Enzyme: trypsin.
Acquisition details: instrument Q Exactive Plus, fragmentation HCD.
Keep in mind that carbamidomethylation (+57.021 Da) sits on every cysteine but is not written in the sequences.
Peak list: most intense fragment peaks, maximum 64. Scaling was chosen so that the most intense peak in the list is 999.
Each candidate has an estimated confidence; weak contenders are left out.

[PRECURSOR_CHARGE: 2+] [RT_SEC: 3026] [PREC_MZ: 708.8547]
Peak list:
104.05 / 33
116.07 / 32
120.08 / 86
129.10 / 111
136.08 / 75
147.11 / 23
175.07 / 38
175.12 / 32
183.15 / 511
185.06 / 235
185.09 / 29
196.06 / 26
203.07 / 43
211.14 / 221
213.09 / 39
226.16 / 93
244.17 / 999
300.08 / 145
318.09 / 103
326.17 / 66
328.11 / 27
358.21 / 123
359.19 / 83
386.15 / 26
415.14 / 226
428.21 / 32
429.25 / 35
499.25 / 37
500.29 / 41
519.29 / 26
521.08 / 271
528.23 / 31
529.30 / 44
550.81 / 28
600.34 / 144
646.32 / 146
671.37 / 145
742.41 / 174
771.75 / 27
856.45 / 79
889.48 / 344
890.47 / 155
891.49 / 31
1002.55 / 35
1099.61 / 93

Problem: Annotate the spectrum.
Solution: 147.11 -> y1 +K | 244.17 -> y2 +P | 359.19 -> y3 +D | 529.30 -> y5 +GL | 600.34 -> y6 +A | 671.37 -> y7 +A | 742.41 -> y8 +A | 889.48 -> y9 +F | 1002.55 -> y10 +I | 1099.61 -> y11 +P | 203.07 -> b2 +DS | 318.09 -> b3 +D | 415.14 -> b4 +P | 528.23 -> b5 +I | 129.10 -> y1-H2O | 226.16 -> y2-H2O | 185.06 -> b2-H2O | 300.08 -> b3-H2O | 175.07 -> a2 | 183.15 -> internal-PI-CO | 185.09 -> internal-DP-CO | 211.14 -> internal-PI | 213.09 -> internal-DP | 326.17 -> internal-DPI | 358.21 -> internal-PIF | 429.25 -> internal-PIFA | 120.08 -> imm F

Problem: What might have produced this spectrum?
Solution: DSDPIFAAAGLDPK [0.99]

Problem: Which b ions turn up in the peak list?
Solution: b2, b3, b4 and b5.

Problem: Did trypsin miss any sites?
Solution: Zero.

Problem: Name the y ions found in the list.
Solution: y1, y2, y3, y5, y6, y7, y8, y9, y10 and y11.